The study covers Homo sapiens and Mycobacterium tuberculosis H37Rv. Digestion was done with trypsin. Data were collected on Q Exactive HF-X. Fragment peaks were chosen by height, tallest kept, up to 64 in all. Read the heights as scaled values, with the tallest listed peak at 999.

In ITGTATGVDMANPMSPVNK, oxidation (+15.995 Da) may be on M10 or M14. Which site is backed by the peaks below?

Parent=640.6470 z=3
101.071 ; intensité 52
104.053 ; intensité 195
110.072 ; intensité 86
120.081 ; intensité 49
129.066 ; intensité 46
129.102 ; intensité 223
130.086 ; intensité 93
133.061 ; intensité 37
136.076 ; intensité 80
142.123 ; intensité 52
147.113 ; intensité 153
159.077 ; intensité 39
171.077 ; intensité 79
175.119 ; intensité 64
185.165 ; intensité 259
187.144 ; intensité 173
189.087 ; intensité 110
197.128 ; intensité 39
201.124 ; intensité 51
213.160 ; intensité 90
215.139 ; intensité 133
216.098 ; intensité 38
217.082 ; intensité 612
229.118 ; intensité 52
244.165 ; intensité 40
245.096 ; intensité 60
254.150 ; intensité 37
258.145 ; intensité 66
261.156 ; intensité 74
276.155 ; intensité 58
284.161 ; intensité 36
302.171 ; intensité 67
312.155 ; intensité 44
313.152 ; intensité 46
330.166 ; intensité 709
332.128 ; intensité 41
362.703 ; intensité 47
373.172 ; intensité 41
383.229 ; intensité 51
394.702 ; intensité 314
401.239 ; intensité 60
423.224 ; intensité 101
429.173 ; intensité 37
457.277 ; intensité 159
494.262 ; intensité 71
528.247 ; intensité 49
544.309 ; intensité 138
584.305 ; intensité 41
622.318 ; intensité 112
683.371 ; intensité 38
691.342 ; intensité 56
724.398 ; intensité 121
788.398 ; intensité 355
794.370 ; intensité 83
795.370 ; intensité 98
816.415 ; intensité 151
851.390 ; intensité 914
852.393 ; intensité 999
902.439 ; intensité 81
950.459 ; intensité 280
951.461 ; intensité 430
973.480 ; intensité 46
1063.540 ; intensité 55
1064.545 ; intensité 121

y7^2 at 394.702, y7 at 788.398 and y8 at 902.439: consistent with M14, not with M10. The modified site is M14, giving ITGTATGVDMANPM[Oxidation]SPVNK.

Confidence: very strong, 99%
Fragment ions: 147.113: y1; 261.156: y2; 457.277: y4; 544.309: y5; 691.342: y6; 788.398: y7; 394.702: y7^2; 902.439: y8; 973.480: y9; 215.139: b2; 816.415: b9; 129.102: y1-H2O; 130.086: y1-NH3; 724.398: y7-CH4SO; 362.703: y7-CH4SO^2; 197.128: b2-H2O; 254.150: b3-H2O; 584.305: b7-H2O; 683.371: b8-H2O; 187.144: a2; 244.165: a3; 258.145: internal-TGV; 284.161: internal-SPV; 332.128: internal-PM[Oxidation]S; 373.172: internal-TGVD; 528.247: internal-PM[Oxidation]SPV; 104.053: Imm-M
Apparently also in the isolation window: TDLVGGDQAFEK/2 at m/z 640.31, with 217.082: b2; 276.155: y2; 330.166: b3; 423.224: y3; 494.262: y4; 622.318: y5; 794.370: y7; 851.390: y8; 950.459: y9; 1063.540: y10